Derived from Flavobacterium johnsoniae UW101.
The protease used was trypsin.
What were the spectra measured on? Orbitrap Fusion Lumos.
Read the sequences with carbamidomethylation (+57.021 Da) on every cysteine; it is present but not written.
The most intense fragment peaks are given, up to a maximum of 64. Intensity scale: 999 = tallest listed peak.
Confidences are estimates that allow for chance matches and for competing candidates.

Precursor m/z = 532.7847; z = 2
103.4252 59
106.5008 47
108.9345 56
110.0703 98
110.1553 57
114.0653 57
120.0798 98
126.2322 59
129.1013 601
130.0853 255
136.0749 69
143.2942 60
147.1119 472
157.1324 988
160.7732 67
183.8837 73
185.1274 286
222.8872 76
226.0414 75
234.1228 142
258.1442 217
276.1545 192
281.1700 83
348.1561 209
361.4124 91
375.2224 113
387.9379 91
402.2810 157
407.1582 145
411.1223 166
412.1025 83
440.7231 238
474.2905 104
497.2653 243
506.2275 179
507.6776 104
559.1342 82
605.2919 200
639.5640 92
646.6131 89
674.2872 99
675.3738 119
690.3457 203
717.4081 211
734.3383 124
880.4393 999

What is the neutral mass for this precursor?
Multiplying (m/z − 1.00728) by 2 gives a neutral mass of 1063.555 Da.

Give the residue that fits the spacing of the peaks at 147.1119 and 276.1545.
The gap comes to 129.0426. The residue that fits is glutamate (E), residue mass 129.0426.

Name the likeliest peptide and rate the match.
- AIM[Dioxidation]DKVVEK (confidence 0.90)

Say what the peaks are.
129.1013 is y1-H2O | 130.0853 is y1-NH3 | 147.1119 is y1 | 157.1324 is a2 | 185.1274 is b2 | 258.1442 is y2-H2O | 276.1545 is y2 | 348.1561 is b3 | 375.2224 is y3 | 407.1582 is int M[Dioxidation]DK | 440.7231 is y7++ | 474.2905 is y4 | 497.2653 is y8++ | 506.2275 is int M[Dioxidation]DKV | 690.3457 is b6 | 717.4081 is y6 | 880.4393 is y7